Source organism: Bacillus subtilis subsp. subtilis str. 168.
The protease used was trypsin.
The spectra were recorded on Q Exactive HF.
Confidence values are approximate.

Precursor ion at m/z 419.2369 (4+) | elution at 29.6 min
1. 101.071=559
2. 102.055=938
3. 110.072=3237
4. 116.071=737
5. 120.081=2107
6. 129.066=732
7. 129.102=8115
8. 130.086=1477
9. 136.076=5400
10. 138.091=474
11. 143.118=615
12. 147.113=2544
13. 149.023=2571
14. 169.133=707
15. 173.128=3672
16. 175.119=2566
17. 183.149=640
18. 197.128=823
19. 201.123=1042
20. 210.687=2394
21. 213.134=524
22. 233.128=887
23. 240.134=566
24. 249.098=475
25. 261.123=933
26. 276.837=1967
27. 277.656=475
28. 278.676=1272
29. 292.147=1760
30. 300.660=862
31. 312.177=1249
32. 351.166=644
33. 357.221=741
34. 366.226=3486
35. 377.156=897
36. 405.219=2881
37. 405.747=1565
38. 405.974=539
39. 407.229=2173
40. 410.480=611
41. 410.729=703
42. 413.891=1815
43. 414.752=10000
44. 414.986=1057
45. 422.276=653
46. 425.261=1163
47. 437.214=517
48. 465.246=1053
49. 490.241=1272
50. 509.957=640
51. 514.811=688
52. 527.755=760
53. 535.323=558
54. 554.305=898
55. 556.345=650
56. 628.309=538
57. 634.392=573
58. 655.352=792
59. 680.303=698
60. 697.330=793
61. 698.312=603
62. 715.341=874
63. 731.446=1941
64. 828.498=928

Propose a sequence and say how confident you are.
1) EQKPYSLPPVKPYK (0.99)

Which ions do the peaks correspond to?
y7++ at 414.752, y1-H2O+ at 129.102, Y immonium at 136.076, y6++ at 366.226, y1+ at 147.113, y3+ at 407.229, y7+++ at 276.837, y6+ at 731.446, y1-NH3+ at 130.086, b4-H2O+ at 465.246, a1+ at 102.055, y7+ at 828.498, b4-H2O++ at 233.128, b6-H2O+ at 715.341, y9++ at 514.811, internal PPVK at 422.276, y5+ at 634.392, Q immonium at 101.071, y4+ at 535.323, b5-H2O+ at 628.309